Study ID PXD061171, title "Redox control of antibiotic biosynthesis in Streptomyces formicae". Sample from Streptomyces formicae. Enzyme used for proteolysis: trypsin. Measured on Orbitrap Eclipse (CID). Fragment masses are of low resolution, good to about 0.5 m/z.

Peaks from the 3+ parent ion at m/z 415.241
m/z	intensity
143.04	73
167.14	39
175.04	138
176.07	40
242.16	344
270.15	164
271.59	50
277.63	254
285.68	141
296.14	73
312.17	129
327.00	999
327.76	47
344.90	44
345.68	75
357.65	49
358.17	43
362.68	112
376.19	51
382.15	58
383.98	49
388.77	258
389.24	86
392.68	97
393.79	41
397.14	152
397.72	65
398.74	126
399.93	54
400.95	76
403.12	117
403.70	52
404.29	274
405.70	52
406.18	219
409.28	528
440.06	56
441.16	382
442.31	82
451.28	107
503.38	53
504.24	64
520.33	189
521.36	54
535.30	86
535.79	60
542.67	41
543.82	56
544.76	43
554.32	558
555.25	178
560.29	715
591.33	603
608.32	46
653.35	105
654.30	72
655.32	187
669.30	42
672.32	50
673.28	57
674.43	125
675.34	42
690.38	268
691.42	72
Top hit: [TMTpro]-SGAAVIEHR (99%)
Elemental formula: C47[13C]7H91N15[15N]2O16; From protein: Siderophore biosynthesis non-ribosomal peptide synthetase modules, Bacillibactin synthetase component F (KY5_7451, A0A291QL86); Position in protein: 1676-1684; Neutral mass: 1242.701 Da
Annotation:
175.04  y1
242.16  y6³⁺
277.63  y4²⁺
296.14  b4²⁺
312.17  y2
327.00  y5²⁺
345.68  b5²⁺
362.68  y6²⁺
389.24  y7-H2O²⁺
409.28  parent-H2O³⁺
441.16  y3
442.31  y3 13C
520.33  b3
521.36  b3 13C
535.30  b8²⁺
554.32  y4
555.25  y4 13C
591.33  b4
653.35  y5
690.38  b5
691.42  b5 13C